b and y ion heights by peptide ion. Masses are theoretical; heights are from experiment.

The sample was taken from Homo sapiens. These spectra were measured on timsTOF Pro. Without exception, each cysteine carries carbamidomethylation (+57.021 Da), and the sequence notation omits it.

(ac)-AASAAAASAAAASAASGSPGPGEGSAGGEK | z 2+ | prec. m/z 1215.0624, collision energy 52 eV
272.12 19 = b3
276.16 30 = y2
333.18 27 = y3
343.16 28 = b4
390.20 68 = y4
414.20 86 = b5
461.24 15 = y5
485.24 74 = b6
548.27 9 = y6
556.27 94 = b7
605.29 37 = y7
643.30 58 = b8
714.34 32 = b9
734.33 7 = y8
785.38 56 = b10
791.35 15 = y9
856.42 80 = b11
888.41 52 = y10
927.45 100 = b12
945.43 10 = y11
1014.49 87 = b13
1042.48 63 = y12
1085.52 8 = b14
1129.51 21 = y13
1156.56 27 = b15
1186.53 29 = y14
1243.59 9 = b16
1273.57 30 = y15
1344.60 42 = y16
1415.64 14 = y17
1502.67 7 = y18
1573.71 32 = y19

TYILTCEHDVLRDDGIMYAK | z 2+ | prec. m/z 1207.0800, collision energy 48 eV
265.12 100 = b2
378.20 62 = b3
381.21 66 = y3
491.29 94 = b4
512.25 17 = y4
592.33 95 = b5
682.36 94 = y6
797.39 31 = y7
1018.47 100 = b8
1068.51 39 = y9
1280.67 38 = y11
1616.77 16 = b13

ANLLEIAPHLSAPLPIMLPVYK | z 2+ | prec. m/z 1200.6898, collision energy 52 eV
299.17 76 = b3
412.26 80 = b4
506.30 80 = y4
541.30 100 = b5
619.38 21 = y5
654.38 58 = b6
725.42 50 = b7
750.42 39 = y6
959.53 26 = b9
960.56 51 = y8
1072.61 10 = b10
1073.64 22 = y9
1159.65 25 = b11
1170.70 21 = y10
1328.76 9 = y12
1441.85 21 = y13
1578.91 28 = y14